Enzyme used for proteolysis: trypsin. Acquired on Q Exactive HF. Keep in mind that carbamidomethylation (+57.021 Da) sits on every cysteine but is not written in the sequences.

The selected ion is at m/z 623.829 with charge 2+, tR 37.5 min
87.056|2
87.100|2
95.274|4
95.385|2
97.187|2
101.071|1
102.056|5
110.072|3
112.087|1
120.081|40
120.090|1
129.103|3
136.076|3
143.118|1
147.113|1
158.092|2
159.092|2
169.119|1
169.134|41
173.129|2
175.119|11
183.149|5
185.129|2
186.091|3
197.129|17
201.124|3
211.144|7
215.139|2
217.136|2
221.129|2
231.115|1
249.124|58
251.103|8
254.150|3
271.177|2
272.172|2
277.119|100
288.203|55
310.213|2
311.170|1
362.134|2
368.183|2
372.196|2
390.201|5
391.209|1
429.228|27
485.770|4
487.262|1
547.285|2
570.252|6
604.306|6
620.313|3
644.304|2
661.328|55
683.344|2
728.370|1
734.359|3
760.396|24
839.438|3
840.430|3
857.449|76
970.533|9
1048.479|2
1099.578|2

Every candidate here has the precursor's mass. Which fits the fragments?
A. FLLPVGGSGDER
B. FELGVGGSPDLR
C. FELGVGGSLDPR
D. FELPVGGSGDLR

Answer: D (FELPVGGSGDLR). Matching the b and y ions to the spectrum gives 2 for A, 9 for B, 9 for C and 13 for D.

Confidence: 0.99
Annotated peaks: 277.119 -> b2 | 857.449 -> y9 | 249.124 -> a2 | 288.203 -> y2 | 661.328 -> y7 | 169.134 -> int. PV-CO | 120.081 -> immonium F | 429.228 -> y9++ | 760.396 -> y8 | 197.129 -> int. PV | 175.119 -> y1 | 970.533 -> y10 | 211.144 -> int. LP | 604.306 -> y6 | 102.056 -> immonium E | 390.201 -> b3 | 183.149 -> int. LP-CO | 485.770 -> y10++ | 839.438 -> y9-H2O | 840.430 -> y9-NH3 | 254.150 -> int. PVG | 158.092 -> y1-NH3 | 271.177 -> y2-NH3 | 547.285 -> y5 | 372.196 -> b3-H2O | 310.213 -> int. LPV | 644.304 -> y7-NH3 | 1099.578 -> y11 | 311.170 -> int. PVGG | 112.087 -> immonium R-NH3